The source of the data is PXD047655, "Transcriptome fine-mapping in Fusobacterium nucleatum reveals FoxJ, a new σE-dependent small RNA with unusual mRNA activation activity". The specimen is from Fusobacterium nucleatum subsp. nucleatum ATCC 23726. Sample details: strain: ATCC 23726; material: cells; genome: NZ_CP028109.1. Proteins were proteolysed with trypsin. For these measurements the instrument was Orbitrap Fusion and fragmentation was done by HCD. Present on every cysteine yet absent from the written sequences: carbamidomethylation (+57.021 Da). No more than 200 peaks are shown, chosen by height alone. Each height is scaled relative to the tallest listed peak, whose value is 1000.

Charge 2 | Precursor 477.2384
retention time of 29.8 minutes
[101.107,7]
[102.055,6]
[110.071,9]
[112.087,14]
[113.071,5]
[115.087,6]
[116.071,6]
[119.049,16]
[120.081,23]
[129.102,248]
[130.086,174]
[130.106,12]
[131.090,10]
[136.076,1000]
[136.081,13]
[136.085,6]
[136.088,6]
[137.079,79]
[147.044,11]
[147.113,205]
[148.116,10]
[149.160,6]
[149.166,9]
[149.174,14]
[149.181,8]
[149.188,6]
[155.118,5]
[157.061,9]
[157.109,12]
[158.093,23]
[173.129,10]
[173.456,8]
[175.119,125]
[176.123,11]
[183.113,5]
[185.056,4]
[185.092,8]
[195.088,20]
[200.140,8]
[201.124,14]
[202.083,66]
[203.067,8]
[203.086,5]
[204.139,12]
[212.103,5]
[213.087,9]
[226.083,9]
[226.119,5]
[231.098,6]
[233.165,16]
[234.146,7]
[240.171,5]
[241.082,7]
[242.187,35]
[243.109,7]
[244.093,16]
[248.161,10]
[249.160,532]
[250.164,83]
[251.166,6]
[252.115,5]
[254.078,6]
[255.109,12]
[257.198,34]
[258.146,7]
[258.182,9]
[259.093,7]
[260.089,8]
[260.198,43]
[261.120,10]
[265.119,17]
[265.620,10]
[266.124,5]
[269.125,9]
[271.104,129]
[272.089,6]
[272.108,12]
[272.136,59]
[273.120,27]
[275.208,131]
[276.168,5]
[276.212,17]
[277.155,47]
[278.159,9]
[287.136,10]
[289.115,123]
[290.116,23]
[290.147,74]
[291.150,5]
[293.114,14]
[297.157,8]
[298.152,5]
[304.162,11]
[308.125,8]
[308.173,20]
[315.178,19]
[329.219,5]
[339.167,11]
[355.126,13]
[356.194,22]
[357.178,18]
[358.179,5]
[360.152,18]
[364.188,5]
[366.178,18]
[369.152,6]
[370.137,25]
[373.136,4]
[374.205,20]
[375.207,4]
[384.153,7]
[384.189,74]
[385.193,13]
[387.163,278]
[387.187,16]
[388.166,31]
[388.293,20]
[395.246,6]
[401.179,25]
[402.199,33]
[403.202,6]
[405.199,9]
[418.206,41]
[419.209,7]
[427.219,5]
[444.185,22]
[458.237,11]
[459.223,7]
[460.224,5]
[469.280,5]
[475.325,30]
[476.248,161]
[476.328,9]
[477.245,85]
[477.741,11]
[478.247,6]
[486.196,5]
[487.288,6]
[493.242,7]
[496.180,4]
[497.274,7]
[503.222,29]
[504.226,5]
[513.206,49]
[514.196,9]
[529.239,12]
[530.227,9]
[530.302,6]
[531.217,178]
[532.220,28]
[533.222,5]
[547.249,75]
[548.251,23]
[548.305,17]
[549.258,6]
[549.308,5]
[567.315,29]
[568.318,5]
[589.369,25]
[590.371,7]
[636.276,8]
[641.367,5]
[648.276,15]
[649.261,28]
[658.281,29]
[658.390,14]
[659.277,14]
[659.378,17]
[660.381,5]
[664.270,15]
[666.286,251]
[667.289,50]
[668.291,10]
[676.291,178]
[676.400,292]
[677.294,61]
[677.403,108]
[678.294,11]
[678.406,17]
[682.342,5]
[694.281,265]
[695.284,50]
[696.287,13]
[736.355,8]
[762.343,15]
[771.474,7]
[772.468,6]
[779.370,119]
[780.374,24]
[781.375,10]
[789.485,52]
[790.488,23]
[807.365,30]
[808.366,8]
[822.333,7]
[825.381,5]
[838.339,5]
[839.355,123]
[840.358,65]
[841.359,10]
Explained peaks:
147.113	y1 +K
260.198	y2 +I
567.315	y5 +GSY
682.342	y6 +D
272.136	b2 +RD
387.163	b3 +D
444.185	b4 +G
531.217	b5 +S
694.281	b6 +Y
807.365	b7 +I
129.102	y1-H2O
130.086	y1-NH3
242.187	y2-H2O
255.109	b2-NH3
369.152	b3-H2O
370.137	b3-NH3
513.206	b5-H2O
514.196	b5-NH3
503.222	a5
666.286	a6
779.370	a7
249.160	internal-YI-CO
260.089	internal-DGS
277.155	internal-YI
290.116	internal-GSY-H2O
308.125	internal-GSY
364.188	internal-SYI
101.107	imm(K)
112.087	imm(R-NH3)
136.076	imm(Y)
130.106	y1-H2O+i
131.090	y1-NH3+i
148.116	y1+i
250.164	internal-YI-CO+i
251.166	internal-YI-CO+2i
278.159	internal-YI+i
388.166	b3+i
504.226	a5+i
532.220	b5+i
533.222	b5+2i
568.318	y5+i
667.289	a6+i
668.291	a6+2i
695.284	b6+i
696.287	b6+2i
780.374	a7+i
781.375	a7+2i
808.366	b7+i
Call: RDDGSYIK
Certainty: very high
Modifications: none; Theoretical neutral mass: 952.4614 Da; Explained intensity: 54%; Bond coverage: 6 of 7; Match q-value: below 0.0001; Protein match: Large ribosomal subunit protein uL14 (rplN, Q8RIG5); Order not fixed by the main ion series: R1-D2